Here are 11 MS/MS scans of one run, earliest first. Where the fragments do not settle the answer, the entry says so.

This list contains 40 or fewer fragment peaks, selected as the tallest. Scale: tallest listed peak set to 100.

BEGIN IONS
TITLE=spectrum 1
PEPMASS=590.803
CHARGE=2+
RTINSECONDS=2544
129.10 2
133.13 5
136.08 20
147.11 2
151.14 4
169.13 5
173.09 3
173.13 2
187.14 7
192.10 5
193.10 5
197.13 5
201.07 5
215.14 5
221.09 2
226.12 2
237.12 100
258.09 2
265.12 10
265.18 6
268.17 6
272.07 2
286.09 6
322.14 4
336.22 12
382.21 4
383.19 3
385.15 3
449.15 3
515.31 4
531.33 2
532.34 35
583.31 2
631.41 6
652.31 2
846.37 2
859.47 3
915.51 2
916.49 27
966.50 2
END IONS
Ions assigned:
- 237.12: a2
- 532.34: y5
- 916.49: y8
- 136.08: immonium Y
- 336.22: y3
- 265.12: b2
- 265.18: y2
- 286.09: int. GC[+125.0477]
- 268.17: int. PVA
- 631.41: y6
- 193.10: int. YG-28
- 197.13: int. VP
- 169.13: int. VP-28
- 133.13: y1-18
- 515.31: y5-17
- 322.14: b3
- 382.21: int. PVAN
- 151.14: y1
- 859.47: y7
- 385.15: int. GC[+125.0477]V
- 449.15: int. YGC[+125.0477]
- 258.09: int. GC[+125.0477]-28
- 221.09: int. YG
Top hit: TYGC[+125.0477]VPVANK[+4.0251] - 90%
Protein's organism: Homo sapiens

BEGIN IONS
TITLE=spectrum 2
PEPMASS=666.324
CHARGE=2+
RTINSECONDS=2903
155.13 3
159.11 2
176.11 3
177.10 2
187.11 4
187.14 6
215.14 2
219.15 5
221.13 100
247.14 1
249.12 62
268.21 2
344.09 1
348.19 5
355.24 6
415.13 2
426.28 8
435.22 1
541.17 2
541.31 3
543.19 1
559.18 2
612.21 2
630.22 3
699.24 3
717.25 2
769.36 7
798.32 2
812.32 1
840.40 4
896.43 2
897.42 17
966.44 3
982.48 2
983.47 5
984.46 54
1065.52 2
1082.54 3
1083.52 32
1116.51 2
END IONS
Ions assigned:
- 221.13: a2
- 249.12: b2
- 984.46: y9
- 1083.52: y10
- 897.42: y8
- 426.28: y4
- 769.36: y6
- 355.24: y3
- 348.19: b3
- 219.15: int. FV-28
- 840.40: y7
- 187.11: int. VS
- 155.13: y1
- 966.44: y9-18
- 541.31: y5
- 1065.52: y10-18
- 268.21: y2
- 415.13: int. AC[+125.0477]D
- 159.11: int. VS-28
- 247.14: int. FV
- 435.22: b4
- 344.09: int. C[+125.0477]D
Top hit: TFVSGAC[+125.0477]DASIK[+8.0142] - 90%
Protein's organism: Homo sapiens

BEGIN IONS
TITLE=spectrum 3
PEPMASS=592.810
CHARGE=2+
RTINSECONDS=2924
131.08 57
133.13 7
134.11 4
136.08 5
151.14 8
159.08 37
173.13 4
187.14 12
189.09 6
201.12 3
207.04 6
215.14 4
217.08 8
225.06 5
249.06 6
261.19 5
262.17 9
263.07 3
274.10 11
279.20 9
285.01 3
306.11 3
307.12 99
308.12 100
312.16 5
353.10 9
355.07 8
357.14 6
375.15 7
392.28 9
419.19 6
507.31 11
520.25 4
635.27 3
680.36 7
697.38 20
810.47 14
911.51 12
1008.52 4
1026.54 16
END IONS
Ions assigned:
- 131.08: a2
- 159.08: b2
- 697.38: y5
- 1026.54: y8
- 810.47: y6
- 911.51: y7
- 274.10: b3
- 375.15: b4
- 680.36: y5-17
- 357.14: b4-18
- 1008.52: y8-18
Top hit: SADTLWDIQK(+8.01) - 60%; else none of these - 40%

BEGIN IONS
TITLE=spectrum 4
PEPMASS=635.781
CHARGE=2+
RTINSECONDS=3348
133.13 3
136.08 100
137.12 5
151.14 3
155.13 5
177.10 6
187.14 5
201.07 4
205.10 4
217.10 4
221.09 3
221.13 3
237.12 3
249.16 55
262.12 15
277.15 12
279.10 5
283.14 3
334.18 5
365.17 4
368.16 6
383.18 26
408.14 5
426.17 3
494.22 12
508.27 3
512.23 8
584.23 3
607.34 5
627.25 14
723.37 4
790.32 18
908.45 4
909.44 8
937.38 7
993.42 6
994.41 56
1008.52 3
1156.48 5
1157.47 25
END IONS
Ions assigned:
- 136.08: immonium Y
- 994.41: y7
- 249.16: a2
- 383.18: y2
- 1157.47: y8
- 790.32: y5
- 627.25: y4
- 277.15: b2
- 494.22: y3-18
- 512.23: y3
- 937.38: y6
- 368.16: int. YGF
- 177.10: int. GF-28
- 155.13: y1
- 334.18: b3
- 408.14: int. YDE
- 279.10: int. YD
- 137.12: y1-18
- 205.10: int. GF
- 365.17: y2-18
- 221.09: int. YG
- 426.17: int. FYD
Top hit: IYGFYDEC[+125.0477]K[+8.0142] - 90%

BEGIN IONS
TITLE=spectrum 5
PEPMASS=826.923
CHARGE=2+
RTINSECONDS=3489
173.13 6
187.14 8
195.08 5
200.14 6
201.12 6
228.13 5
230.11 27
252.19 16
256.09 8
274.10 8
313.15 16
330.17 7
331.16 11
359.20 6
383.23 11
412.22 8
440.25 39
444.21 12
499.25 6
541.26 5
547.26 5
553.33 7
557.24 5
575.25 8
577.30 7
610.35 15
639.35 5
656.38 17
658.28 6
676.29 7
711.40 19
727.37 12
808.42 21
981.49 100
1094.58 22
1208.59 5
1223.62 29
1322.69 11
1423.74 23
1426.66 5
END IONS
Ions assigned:
- 981.49: y8
- 1223.62: y10
- 230.11: b2
- 1423.74: y12
- 1094.58: y9
- 656.38: y6
- 313.15: b3-18
- 331.16: b3
- 1322.69: y11
- 412.22: b4-18
- 330.17: int. TVE
- 201.12: int. TV
- 173.13: int. TV-28
- 639.35: y6-17
- 541.26: b5-18
Top hit: TQTVELPC[+125.0477]PPPSPR[+6.0201] - 90%
Protein's organism: Homo sapiens

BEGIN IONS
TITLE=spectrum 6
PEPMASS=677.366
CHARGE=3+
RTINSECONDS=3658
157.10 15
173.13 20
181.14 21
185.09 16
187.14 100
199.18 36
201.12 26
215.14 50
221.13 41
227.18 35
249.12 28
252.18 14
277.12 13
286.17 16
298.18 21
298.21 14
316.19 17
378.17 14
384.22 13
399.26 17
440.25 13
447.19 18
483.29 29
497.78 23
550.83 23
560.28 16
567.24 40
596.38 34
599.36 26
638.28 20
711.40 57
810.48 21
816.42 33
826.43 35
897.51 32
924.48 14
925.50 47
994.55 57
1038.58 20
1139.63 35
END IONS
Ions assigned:
- 711.40: y6
- 994.55: y9
- 567.24: int. PPQED
- 199.18: a2
- 227.18: b2
- 596.38: y5
- 816.42: y15^2+
- 897.51: y8
- 483.29: y4
- 497.78: y9^2+
- 810.48: y7
- 638.28: int. PPQEDA
- 399.26: b4
- 298.21: b3
- 440.25: y8-18^2+
Top hit: ILATPPQEDAPSVDIANIR(+10.01) - 99%
Protein's organism: Homo sapiens

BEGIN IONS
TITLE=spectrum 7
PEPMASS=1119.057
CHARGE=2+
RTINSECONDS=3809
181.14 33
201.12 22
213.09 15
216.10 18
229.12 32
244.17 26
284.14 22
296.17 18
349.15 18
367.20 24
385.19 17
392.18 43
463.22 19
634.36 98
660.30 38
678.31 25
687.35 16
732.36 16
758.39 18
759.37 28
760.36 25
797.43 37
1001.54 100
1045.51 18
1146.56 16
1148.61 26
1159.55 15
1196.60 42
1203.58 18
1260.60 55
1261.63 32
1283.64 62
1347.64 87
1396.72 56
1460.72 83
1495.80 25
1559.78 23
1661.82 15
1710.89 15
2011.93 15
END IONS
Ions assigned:
- 634.36: y6
- 1347.64: y13
- 1460.72: y14
- 1283.64: y13-64
- 1396.72: y14-64
- 1260.60: y12
- 392.18: b3
- 1196.60: y12-64
- 660.30: b6-18
- 797.43: y7
- 181.14: y1
- 229.12: b2
- 759.37: b7-18
- 678.31: b6
- 760.36: b7-17
- 367.20: y3
- 1559.78: y15
- 201.12: a2
- 463.22: b4
- 216.10: int. NT
- 296.17: y2
- 1203.58: y11
- 349.15: int. YAN
- 1045.51: y9
- 1146.56: y10
- 1710.89: y17-64
Top hit: DLYANTVLSGGTTM(+15.99)YPGIADR(+6.02) - 90%

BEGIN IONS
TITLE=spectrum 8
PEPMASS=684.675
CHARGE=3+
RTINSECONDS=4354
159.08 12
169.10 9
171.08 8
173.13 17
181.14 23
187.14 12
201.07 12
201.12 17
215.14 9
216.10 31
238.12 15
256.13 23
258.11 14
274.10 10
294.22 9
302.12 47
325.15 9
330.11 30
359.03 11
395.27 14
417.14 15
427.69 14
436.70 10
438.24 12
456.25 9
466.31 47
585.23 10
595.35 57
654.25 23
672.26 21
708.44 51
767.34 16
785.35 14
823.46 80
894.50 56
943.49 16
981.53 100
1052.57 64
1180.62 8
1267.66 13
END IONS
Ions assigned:
- 981.53: y9
- 823.46: y7
- 1052.57: y10
- 595.35: y5
- 894.50: y8
- 708.44: y6
- 302.12: a2
- 466.31: y4
- 216.10: int. SQ
- 330.11: b2
- 654.25: b6-18
- 256.13: int. SPA
- 181.14: y1
- 672.26: b6
- 201.12: int. SL
- 173.13: int. SL-28
- 767.34: b7-18
- 238.12: int. SPA-18
- 417.14: b3
- 395.27: y3
- 785.35: b7
- 1267.66: y12
- 187.14: int. TL-28
- 159.08: int. AS
- 274.10: int. SAD
- 585.23: b5
- 215.14: int. TL
- 169.10: int. PA
- 456.25: int. PASLS
- 294.22: y2
- 1180.62: y11
Top hit: TC[+125.0477]SPASLSQASADLEATLR[+6.0201] - 90%
Protein's organism: Homo sapiens

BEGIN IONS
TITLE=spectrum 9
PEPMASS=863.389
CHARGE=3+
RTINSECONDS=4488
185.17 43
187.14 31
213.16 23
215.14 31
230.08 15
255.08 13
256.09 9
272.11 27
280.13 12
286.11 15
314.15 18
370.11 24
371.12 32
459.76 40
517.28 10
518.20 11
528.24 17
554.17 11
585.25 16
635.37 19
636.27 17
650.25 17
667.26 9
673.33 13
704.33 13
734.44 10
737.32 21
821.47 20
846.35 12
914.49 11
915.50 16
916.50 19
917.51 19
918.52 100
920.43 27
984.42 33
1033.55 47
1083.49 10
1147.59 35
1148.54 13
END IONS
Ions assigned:
- 185.17: a2
- 984.42: y8
- 920.43: y8-64
- 213.16: b2
- 737.32: y6
- 636.27: y5
- 673.33: y6-64
- 1083.49: y9-64
Top hit: LVSSPC[+125.0477]C[+125.0477]IVTSTYGW[+3.9949]TANM[+15.9949]ER - 40%; else none of these - 60%

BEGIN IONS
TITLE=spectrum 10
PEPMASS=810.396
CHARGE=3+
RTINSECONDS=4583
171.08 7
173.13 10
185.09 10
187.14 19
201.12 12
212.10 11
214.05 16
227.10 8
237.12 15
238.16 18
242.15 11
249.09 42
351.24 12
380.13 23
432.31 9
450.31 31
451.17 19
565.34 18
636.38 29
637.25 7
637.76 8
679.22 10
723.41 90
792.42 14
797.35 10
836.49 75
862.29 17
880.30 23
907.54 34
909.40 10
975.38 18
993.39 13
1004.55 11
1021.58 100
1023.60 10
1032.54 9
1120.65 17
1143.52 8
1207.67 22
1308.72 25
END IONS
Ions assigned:
- 1021.58: y10
- 723.41: y7
- 836.49: y8
- 249.09: b2
- 907.54: y9
- 450.31: y4
- 636.38: y6
- 1308.72: y13
- 380.13: b3
- 880.30: b8
- 1207.67: y12
- 451.17: b4
- 975.38: b9-18
- 238.16: y2
- 565.34: y5
- 862.29: b8-18
- 1120.65: y11
- 993.39: b9
- 201.12: int. SI
- 351.24: y3
- 242.15: int. IQ
- 1004.55: y10-17
- 679.22: b5
- 185.09: b2-64
- 173.13: int. SI-28
Top hit: TM[+15.9949]MAC[+125.0477]GGSIQTSVNALSADVLGR[+6.0201] - 85%; else none of these - 15%
Protein's organism: Homo sapiens

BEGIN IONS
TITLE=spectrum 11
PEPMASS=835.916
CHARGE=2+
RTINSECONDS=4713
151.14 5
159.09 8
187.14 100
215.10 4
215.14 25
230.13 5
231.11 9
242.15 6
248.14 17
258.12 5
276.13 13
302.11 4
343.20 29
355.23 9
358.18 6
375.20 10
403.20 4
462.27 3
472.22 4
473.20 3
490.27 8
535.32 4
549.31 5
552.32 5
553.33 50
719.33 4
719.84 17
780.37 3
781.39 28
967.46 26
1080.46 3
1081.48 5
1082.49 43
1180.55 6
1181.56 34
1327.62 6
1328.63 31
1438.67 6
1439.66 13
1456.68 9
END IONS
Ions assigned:
- 187.14: a2
- 553.33: y5
- 1082.49: y8
- 1181.56: y9
- 1328.63: y10
- 343.20: b3
- 781.39: y6
- 967.46: y7
- 215.14: b2
- 248.14: int. QF-28
- 719.84: y11-18^2+
- 276.13: int. QF
- 1439.66: y11-17
- 375.20: int. QFV
- 1456.68: y11
- 355.23: y3
- 159.09: immonium W
- 242.15: int. IQ
- 1438.67: y11-18
- 151.14: y1
- 403.20: int. PTGF
- 302.11: int. DW
- 215.10: int. VD
- 535.32: y5-18
Top hit: TIQFVDWC[+125.0477]PTGFK[+4.0251] - 90%

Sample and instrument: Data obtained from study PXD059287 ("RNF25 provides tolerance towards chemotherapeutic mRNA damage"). The sample was taken from Homo sapiens. Sample details: strain: HAP1; material: cells; dose: 5 µM; time: 4 hours; extract: diGly (ubiquitin remnant) peptide enrichment. The proteins had been digested by trypsin. Tandem mass spectra were obtained on Q Exactive Plus by means of HCD fragmentation.